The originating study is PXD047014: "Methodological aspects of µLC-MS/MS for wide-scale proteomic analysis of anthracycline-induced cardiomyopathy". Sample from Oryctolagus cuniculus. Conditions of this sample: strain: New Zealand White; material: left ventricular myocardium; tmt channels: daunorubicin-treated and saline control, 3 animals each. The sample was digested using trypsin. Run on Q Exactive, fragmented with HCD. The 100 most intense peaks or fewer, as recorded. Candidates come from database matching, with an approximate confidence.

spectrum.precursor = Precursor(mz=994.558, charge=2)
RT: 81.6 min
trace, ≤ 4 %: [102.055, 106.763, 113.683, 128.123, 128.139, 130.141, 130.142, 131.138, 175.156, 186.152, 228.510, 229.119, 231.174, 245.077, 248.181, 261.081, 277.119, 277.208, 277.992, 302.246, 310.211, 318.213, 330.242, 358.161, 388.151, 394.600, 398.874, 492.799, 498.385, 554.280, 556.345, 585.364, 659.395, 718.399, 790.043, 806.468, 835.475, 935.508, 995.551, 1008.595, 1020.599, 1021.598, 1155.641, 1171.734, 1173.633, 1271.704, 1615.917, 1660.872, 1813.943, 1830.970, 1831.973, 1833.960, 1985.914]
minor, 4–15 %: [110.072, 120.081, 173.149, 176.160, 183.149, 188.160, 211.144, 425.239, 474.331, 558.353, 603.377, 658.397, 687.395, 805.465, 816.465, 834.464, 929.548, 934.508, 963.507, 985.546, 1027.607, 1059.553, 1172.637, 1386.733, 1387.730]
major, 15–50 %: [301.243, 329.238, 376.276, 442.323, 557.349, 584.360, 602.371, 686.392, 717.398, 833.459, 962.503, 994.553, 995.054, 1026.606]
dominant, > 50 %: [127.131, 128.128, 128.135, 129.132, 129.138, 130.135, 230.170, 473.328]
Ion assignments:
m/z 376.276: y(1)
m/z 473.328: y(2)
m/z 602.371: y(3)
m/z 717.398: y(4)
m/z 816.465: y(5)
m/z 929.548: y(6)
m/z 1026.606: y(7)
m/z 1155.641: y(8)
m/z 329.238: b(1)
m/z 442.323: b(2)
m/z 557.349: b(3)
m/z 686.392: b(4)
m/z 833.459: b(5)
m/z 962.503: b(6)
m/z 1059.553: b(7)
m/z 1172.637: b(8)
m/z 1271.704: b(9)
m/z 1386.733: b(10)
m/z 584.360: y(3)-H2O
m/z 1008.595: y(7)-H2O
m/z 301.243: a(1)
m/z 658.397: a(4)
m/z 805.465: a(5)
m/z 934.508: a(6)
m/z 985.546: p-H2O 2+
m/z 994.553: p 2+
m/z 183.149: int PL-CO
m/z 211.144: int PL
m/z 229.119: int LD
m/z 245.077: int DE
m/z 277.119: int EF
m/z 310.211: int PLV
m/z 358.161: int LDE
m/z 425.239: int PLVD
m/z 554.280: int PLVDE
m/z 102.055: immonium E
m/z 120.081: immonium F
m/z 230.170: intact tag
m/z 127.131: reporter ion
m/z 128.123: reporter ion
m/z 128.128: reporter ion
m/z 128.135: reporter ion
m/z 128.139: reporter ion
m/z 129.132: reporter ion
m/z 129.138: reporter ion
m/z 130.135: reporter ion
m/z 130.141: reporter ion
m/z 130.142: reporter ion
m/z 131.138: reporter ion
m/z 231.174: intact tag M+1
m/z 302.246: a(1) M+1
m/z 330.242: b(1) M+1
m/z 474.331: y(2) M+1
m/z 558.353: b(3) M+1
m/z 585.364: y(3)-H2O M+1
m/z 603.377: y(3) M+1
m/z 659.395: a(4) M+1
m/z 687.395: b(4) M+1
m/z 718.399: y(4) M+1
m/z 806.468: a(5) M+1
m/z 834.464: b(5) M+1
m/z 835.475: b(5) M+2
m/z 935.508: a(6) M+1
m/z 963.507: b(6) M+1
m/z 995.054: p 2+ M+1
m/z 995.551: p 2+ M+2
m/z 1027.607: y(7) M+1
m/z 1173.633: b(8) M+1
m/z 1387.730: b(10) M+1
Best hit: [+229.1629]-VLDEFQ[+0.9840]PLVDEPK[+229.1629] [near certain, 99%]
Modified residues: a TMT 6/10/11-plex tag on the N-terminus, deamidation on Q6 and a TMT 6/10/11-plex tag on K13 | Elemental formula: C86[13C]8H148N16[15N]2O28 | Theoretical neutral mass: 1987.0920 Da | Explained intensity: 94% | Bond coverage: 12 of 12 | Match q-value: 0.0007 | Measured neutral mass: 1987.101 Da | Order not fixed by the main ion series: none